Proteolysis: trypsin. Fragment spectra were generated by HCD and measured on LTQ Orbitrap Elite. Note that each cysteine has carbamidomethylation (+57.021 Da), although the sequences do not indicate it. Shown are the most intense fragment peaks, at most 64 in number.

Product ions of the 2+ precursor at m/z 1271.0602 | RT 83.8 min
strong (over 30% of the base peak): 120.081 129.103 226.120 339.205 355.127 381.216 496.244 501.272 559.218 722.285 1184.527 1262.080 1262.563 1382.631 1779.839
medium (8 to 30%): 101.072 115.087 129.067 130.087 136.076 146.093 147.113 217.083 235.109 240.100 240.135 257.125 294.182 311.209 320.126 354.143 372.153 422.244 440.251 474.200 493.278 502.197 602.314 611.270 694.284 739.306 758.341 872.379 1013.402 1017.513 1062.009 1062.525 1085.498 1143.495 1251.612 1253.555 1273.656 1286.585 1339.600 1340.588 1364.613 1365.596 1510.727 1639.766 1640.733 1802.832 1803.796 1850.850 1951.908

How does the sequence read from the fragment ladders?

Charge 2+ and m/z 1271.0602 put the neutral mass of the precursor at 2540.106 Da.

y-ion ladder, read starting at the C-terminus, from H2O plus a proton (19.018):
y1 147.113: +128.095 = K
y2 294.182: +147.069 = F
y3 381.216: +87.034 = S
y4 496.244: +115.028 = D
y5 611.270: +115.026 = D
y6 758.341: +147.071 = F
y7 872.379: +114.038 = N
y? 1184.527: +312.148 = an unresolved gap
y? 1382.631: +198.104 = possibly P + T (order not shown)
y? 1510.727: +128.096 = K
y? 1639.766: +129.039 = E
y? 1802.832: +163.066 = Y
Gap from the last y ion to MH+: 738.28 = an unresolved gap

From a start of one proton (1.007), the b ions read from the N-terminal end:
b2 257.125: +256.118 = maybe Q + Q
b3 372.153: +115.028 = D
b? 739.306: +367.153 = an unresolved gap

These steps get as far as [256.118 Da]D[367.153 Da]YEK[198.104 Da][312.148 Da]NFDDSFK, leaving the gaps open.

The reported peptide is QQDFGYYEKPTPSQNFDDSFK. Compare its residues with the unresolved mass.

Gap 256.118 -> QQ (256.117)
Gap 367.153 -> FGY (367.153)
Gap 198.104 -> PT (198.100)
Gap 312.148 -> PSQ (312.143)
Total: 2540.113 Da calculated, 2540.106 Da from the precursor.

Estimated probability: 90%
Annotation:
147.113 → y1
294.182 → y2
381.216 → y3
496.244 → y4
611.270 → y5
758.341 → y6
872.379 → y7
1184.527 → y10
1382.631 → y12
1510.727 → y13
1639.766 → y14
1802.832 → y15
1085.498 → y18^2+
257.125 → b2
372.153 → b3
739.306 → b6
129.103 → y1-H2O
130.087 → y1-NH3
1364.613 → y12-H2O
1365.596 → y12-NH3
240.100 → b2-NH3
354.143 → b3-H2O
355.127 → b3-NH3
502.197 → b4-NH3
559.218 → b5-NH3
722.285 → b6-NH3
1013.402 → b8-H2O
1339.600 → b11-H2O
1340.588 → b11-NH3
101.072 → a1
1262.563 → p-NH3^2+
235.109 → int. SF
320.126 → int. DFG
120.081 → imm(F)
136.076 → imm(Y)